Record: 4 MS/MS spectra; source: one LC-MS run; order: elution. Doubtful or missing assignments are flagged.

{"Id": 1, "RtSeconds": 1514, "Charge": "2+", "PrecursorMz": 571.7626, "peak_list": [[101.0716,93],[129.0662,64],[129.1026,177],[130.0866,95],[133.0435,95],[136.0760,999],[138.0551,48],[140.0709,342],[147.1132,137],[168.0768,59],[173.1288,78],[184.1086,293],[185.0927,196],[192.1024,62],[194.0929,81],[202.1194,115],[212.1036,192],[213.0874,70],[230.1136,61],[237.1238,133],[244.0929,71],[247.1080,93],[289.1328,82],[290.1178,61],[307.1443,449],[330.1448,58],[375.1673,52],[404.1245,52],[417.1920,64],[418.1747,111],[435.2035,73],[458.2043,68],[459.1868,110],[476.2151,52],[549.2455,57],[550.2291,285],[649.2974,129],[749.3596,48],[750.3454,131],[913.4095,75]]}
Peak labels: 136.0760 is Imm-Y; 307.1443 is y_2; 550.2291 is y_4; 212.1036 is b_2-H2O; 129.1026 is y_1-H2O; 147.1132 is y_1; 750.3454 is y_6; 649.2974 is y_5; 202.1194 is a_2; 418.1747 is y_3-NH3; 133.0435 is Imm-C(cam); 130.0866 is y_1-NH3; 101.0716 is a_1; 289.1328 is y_2-H2O; 913.4095 is y_7; 435.2035 is y_3; 244.0929 is int. N(deam)Q; 213.0874 is b_2-NH3; 417.1920 is y_3-H2O; 230.1136 is b_2; 290.1178 is y_2-NH3; 375.1673 is b_3-H2O; 404.1245 is int. N(deam)QC(cam); 476.2151 is b_4-H2O
Proposed sequence: QTYTVN(deam)QC(cam)K (almost certain)
Modified residues: deamidation on N6 and carbamidomethylation on C8
Mass error: +2.9 ppm
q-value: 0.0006
Source protein: Ceruloplasmin (CP, F6PQ46)
Taxon: Equus caballus
Neutral mass: 1141.511 Da

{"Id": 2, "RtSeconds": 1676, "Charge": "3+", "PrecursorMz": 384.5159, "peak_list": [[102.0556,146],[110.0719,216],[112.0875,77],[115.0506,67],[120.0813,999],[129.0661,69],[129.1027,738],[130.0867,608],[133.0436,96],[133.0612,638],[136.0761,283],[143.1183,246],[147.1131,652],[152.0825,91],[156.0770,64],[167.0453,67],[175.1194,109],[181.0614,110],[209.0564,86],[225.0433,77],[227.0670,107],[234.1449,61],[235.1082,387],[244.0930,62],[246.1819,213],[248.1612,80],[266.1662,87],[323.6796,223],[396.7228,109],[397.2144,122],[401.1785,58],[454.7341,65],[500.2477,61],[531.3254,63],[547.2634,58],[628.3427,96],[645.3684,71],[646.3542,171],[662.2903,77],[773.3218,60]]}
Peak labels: 120.0813 is Imm-F; 129.1027 is y_1-H2O; 147.1131 is y_1; 130.0867 is y_1-NH3; 323.6796 is y_5^2+; 246.1819 is y_2; 646.3542 is y_5; 102.0556 is Imm-E; 397.2144 is y_6^2+; 227.0670 is b_2-NH3; 628.3427 is y_5-H2O; 266.1662 is y_4^2+; 112.0875 is Imm-R-NH3; 531.3254 is y_4; 244.0930 is b_2; 500.2477 is int. N(deam)REV; 401.1785 is int. N(deam)RE
Proposed sequence: DQDFN(deam)REVK (almost certain)
Modified residues: deamidation on N5
Mass error: +0.4 ppm
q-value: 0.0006
Source protein: Prothrombin (F2, F7BFJ1)
Taxon: Equus caballus
Neutral mass: 1150.526 Da

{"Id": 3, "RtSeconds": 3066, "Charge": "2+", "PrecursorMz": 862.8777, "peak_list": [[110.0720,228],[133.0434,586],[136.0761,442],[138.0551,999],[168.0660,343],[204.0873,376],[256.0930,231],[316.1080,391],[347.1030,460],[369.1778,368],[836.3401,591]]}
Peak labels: 836.3401 is y_6; 133.0434 is Imm-C(cam); 347.1030 is b_3; 136.0761 is Imm-Y; 316.1080 is y_2; 110.0720 is Imm-H
Proposed sequence: GEC(cam)LITQSPPYYHC(cam) (about even)
Neutral mass: 1723.741 Da

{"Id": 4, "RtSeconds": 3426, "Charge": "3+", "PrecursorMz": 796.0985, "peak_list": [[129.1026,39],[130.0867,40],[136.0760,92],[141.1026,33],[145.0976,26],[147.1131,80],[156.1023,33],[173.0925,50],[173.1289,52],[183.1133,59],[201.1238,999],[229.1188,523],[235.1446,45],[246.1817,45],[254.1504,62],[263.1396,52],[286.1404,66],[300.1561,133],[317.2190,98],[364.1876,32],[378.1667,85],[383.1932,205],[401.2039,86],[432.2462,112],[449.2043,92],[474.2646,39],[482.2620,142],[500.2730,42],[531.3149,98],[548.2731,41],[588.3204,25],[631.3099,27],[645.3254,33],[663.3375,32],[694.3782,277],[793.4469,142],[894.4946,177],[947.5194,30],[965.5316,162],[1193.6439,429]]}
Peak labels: no ion series assigned
Proposed sequence: none found
Neutral mass: 2385.274 Da

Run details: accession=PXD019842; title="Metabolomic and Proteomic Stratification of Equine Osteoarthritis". This sample is of Equus caballus origin. Experimental condition: material: synovial fluid; extract: ProteoMiner depleted. Proteolysis was carried out with trypsin. The mass spectrometer was Q Exactive.